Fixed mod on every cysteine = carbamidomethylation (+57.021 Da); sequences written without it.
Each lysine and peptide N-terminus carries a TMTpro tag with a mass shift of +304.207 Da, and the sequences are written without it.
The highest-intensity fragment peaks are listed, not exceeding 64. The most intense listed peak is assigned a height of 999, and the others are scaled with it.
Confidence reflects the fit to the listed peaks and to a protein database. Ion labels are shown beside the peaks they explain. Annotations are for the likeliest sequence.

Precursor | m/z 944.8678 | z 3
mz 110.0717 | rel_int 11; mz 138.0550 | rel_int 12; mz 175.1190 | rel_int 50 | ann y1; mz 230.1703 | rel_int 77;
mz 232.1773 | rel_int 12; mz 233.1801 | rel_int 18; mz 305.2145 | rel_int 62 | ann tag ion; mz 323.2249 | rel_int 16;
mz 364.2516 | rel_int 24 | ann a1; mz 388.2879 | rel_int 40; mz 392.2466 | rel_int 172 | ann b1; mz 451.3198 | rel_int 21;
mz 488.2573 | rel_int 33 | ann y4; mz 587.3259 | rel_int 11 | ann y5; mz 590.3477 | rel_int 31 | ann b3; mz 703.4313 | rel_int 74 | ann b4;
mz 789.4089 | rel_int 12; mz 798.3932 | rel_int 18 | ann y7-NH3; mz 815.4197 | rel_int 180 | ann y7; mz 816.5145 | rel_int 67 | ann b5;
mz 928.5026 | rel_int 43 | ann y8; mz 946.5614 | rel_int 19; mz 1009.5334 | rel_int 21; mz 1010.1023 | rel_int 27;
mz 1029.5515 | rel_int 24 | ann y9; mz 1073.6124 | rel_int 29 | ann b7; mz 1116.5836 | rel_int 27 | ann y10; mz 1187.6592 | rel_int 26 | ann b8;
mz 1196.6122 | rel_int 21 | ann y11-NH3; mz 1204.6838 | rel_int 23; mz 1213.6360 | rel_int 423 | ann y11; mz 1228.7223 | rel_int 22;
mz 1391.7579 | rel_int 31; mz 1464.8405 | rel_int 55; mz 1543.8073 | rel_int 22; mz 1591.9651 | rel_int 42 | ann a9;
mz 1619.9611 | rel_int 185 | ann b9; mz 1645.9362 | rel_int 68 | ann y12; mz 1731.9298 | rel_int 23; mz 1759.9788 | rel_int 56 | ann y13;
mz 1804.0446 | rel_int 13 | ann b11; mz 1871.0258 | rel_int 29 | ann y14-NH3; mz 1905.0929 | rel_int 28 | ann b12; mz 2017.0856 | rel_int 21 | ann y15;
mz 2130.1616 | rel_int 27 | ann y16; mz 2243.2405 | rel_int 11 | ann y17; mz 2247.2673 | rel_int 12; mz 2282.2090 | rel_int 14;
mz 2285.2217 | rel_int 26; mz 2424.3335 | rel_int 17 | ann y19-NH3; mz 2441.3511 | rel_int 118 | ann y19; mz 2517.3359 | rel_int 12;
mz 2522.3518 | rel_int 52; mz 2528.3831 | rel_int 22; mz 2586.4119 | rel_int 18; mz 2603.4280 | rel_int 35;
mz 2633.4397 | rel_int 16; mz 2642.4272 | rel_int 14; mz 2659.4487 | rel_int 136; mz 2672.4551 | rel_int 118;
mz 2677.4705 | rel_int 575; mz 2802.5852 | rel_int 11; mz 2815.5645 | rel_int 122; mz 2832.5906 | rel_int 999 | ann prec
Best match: SPTLIEQNKPSTLPMVNQAR - high
Modifications: only the fixed ones | Chemical formula: C111[13C]14H212N30[15N]4O37S | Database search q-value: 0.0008 | Protein: Xin actin-binding repeat-containing protein 1-like (LOC103065898, A0A9F5MTW9) | Species: Python bivittatus | Neutral mass: 2831.582 Da | Stretches of unproven order: P2-T3, E6-Q7, P14-M15, N17-A19

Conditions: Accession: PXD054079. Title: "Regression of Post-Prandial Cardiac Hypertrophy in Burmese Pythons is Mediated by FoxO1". Organism(s): Python bivittatus. Experimental condition: material: heart ventricle tissue; mixed: pooled feeding timepoints (TMT multiplex). Digestion: trypsin. Acquired on Q Exactive HF-X. Processing: isotope clusters collapsed and converted to charge 1; other peaks left as measured.